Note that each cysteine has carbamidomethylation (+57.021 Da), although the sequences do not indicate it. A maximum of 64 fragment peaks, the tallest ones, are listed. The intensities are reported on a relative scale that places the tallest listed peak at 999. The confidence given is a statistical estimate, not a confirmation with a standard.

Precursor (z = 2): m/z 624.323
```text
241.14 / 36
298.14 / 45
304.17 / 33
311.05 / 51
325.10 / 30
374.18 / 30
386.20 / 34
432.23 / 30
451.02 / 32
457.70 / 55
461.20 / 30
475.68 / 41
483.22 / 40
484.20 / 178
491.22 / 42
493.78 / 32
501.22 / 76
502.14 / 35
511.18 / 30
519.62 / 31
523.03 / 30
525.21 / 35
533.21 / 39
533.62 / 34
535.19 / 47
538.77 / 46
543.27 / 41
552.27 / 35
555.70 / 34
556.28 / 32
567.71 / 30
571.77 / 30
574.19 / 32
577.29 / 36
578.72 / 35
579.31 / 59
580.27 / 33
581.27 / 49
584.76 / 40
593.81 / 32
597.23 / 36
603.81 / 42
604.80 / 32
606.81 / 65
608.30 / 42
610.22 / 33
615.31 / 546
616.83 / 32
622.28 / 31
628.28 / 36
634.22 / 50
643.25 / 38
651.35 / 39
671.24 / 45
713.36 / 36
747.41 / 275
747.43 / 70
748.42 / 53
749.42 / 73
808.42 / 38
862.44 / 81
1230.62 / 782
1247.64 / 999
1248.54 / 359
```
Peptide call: QKEDPAFKER
Reliability: good
Formula: C54H86N16O18
Bond coverage: 3 of 9
From protein: Arginine--tRNA ligase (argS, B8H4W0)
Position in protein: 227-236
Taxon: Caulobacter vibrioides
Order not fixed by the main ion series: Q1-E3, P5-K8, E9-R10
Fragment annotation:
  304.17 y(2)
  747.41 y(6)
  862.44 y(7)
  386.20 b(3)
  501.22 b(4)
  483.22 b(4)-18
  484.20 b(4)-17
  580.27 b(5)-18
  581.27 b(5)-17
  615.31 precursor-18(2+)
  1247.64 precursor

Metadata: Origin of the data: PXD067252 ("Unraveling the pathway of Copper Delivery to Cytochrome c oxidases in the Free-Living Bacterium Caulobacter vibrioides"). Source species: Caulobacter vibrioides NA1000. Experimental condition: strain: NA1000; material: whole cells. Cleavage enzyme: trypsin. Analysis was carried out on timsTOF Pro.